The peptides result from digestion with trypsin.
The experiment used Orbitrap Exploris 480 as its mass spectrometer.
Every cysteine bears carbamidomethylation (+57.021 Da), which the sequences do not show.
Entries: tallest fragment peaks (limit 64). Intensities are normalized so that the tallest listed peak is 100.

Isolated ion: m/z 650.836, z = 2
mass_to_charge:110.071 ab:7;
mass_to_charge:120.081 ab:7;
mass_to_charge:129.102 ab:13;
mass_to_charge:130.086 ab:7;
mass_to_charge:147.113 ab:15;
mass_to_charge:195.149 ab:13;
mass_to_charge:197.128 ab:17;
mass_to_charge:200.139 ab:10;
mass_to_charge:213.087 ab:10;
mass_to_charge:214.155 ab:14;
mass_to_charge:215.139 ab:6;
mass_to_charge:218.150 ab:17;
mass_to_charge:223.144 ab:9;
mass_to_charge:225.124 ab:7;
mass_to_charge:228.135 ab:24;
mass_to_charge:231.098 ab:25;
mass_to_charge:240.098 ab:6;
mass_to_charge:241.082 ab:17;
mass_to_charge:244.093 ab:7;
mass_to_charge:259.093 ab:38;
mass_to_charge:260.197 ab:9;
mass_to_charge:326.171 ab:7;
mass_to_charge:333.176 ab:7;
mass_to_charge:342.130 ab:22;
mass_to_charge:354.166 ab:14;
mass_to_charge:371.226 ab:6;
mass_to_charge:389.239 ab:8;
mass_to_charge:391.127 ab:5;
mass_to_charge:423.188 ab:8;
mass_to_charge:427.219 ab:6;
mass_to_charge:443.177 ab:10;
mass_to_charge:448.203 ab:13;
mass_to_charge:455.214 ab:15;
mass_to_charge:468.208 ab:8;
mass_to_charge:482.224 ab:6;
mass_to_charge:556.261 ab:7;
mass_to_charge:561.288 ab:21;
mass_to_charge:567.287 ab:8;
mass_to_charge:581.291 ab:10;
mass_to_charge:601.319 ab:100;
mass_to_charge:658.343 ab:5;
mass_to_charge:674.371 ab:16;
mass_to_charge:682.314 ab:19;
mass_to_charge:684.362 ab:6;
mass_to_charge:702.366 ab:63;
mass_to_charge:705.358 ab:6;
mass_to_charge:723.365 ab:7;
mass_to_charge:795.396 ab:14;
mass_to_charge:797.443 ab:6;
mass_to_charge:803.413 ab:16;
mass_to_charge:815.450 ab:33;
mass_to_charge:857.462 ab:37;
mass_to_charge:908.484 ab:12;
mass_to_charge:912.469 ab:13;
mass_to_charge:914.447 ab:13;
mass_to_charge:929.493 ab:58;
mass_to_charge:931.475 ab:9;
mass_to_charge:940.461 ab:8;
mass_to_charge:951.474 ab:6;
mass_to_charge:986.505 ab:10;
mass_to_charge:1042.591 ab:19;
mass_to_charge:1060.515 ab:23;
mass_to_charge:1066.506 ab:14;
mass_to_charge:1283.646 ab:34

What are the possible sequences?
EEINLTPDEIK
P(correct): 0.99

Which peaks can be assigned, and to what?
y1 = 147.113; y2 = 260.197; y3 = 389.239; y5 = 601.319; y6 = 702.366; y7 = 815.450; y8 = 929.493; b2 = 259.093; y1-H2O = 129.102; y1-NH3 = 130.086; y3-H2O = 371.226; y6-H2O = 684.362; y7-H2O = 797.443; y8-NH3 = 912.469; b2-H2O = 241.082; b3-H2O = 354.166; b4-H2O = 468.208; b5-H2O = 581.291; a2 = 231.098; int LT-H2O = 197.128; int IN-CO = 200.139; int PD = 213.087; int LT = 215.139; int IN = 228.135; int PDE = 342.130; int LTPD = 427.219; int TPDE = 443.177; int PDEI = 455.214

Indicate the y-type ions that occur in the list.
y1, y2, y3, y5, y6, y7 and y8.

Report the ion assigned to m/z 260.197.
Ion: y2. m/z: 260.197. Corresponds to the last 2 residues (IK), charge 1+.